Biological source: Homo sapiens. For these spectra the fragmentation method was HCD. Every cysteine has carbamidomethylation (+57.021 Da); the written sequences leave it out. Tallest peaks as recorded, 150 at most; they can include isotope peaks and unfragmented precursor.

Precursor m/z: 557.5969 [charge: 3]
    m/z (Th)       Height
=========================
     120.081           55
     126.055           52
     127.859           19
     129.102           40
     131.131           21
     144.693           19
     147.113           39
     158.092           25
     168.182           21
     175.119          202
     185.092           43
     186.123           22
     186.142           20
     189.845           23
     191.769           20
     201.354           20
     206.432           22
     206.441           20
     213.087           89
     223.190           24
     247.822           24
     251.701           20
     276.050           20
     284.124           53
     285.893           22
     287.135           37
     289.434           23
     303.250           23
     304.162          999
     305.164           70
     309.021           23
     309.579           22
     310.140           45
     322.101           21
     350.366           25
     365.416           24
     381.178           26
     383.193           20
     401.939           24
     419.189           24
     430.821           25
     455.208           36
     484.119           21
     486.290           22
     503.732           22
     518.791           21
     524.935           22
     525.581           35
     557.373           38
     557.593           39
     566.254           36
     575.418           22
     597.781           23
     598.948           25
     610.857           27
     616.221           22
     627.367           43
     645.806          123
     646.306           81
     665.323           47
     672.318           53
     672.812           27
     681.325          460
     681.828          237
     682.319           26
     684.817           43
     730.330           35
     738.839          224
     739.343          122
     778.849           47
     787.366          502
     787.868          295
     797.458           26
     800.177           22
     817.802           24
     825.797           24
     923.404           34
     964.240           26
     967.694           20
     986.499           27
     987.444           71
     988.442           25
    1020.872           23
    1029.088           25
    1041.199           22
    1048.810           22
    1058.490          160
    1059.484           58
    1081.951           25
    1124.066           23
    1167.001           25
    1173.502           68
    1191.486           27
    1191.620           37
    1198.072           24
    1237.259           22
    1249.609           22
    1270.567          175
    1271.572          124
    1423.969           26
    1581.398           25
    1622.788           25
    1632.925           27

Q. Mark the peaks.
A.
175.119	y1 +R
304.162	y2 +E
419.189	y3 +D
566.254	y4 +F
665.323	y5 +V
923.404	y7 +EE
645.806	y10++ +PNR
681.325	y11++ +A
738.839	y12++ +D
787.366	y13++ +P
310.140	b3 +PPD
381.178	b4 +A
503.732	b9++
158.092	y1-NH3
287.135	y2-NH3
672.318	y11-H2O++
730.330	y12-NH3++
778.849	y13-NH3++
557.593	prec+++
185.092	internal-PD-CO
213.087	internal-PD
284.124	internal-PDA
120.081	immonium F
305.164	y2 M+1
646.306	y10++ M+1
681.828	y11++ M+1
739.343	y12++ M+1
787.868	y13++ M+1

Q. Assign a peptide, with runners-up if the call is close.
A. {"PPDAPNREEVFDER": 0.99}